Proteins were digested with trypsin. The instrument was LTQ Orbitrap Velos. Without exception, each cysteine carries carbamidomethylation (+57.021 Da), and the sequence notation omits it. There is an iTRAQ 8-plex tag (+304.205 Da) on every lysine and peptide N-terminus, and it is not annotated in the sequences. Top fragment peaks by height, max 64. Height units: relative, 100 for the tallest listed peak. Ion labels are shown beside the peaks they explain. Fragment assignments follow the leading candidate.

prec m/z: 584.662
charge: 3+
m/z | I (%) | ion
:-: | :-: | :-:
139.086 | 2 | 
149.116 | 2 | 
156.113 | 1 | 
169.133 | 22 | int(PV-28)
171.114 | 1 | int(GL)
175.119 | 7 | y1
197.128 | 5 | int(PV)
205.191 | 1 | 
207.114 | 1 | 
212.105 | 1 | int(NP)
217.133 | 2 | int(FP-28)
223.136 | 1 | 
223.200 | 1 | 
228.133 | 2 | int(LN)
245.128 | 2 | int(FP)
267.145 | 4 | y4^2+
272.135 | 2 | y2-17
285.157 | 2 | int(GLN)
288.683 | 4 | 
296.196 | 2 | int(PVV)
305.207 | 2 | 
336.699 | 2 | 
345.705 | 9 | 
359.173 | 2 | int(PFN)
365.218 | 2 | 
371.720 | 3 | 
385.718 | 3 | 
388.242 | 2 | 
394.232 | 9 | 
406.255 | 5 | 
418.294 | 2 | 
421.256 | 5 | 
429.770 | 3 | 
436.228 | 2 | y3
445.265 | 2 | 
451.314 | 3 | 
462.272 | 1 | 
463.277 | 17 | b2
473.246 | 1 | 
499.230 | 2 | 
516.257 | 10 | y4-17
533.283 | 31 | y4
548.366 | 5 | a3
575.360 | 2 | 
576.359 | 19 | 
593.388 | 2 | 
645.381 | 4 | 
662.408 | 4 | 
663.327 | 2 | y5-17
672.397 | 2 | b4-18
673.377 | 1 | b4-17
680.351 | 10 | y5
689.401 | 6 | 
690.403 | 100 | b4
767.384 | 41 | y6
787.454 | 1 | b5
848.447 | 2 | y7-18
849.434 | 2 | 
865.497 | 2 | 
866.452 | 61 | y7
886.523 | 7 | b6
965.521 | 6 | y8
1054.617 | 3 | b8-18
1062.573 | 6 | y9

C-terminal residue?
Arginine, R.

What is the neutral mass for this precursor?
Using (m/z − 1.00728) × 3, the mass is 1750.964 Da.

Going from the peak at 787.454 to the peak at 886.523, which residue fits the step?
Delta = 99.069; match: valine (V) (residue mass 99.068).

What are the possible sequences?
TGLNPVVSFPFNR
Estimated confidence: very strong
Could also be: none close

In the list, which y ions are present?
y1, y3, y4, y5, y6, y7, y8 and y9.

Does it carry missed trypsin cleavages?
Zero.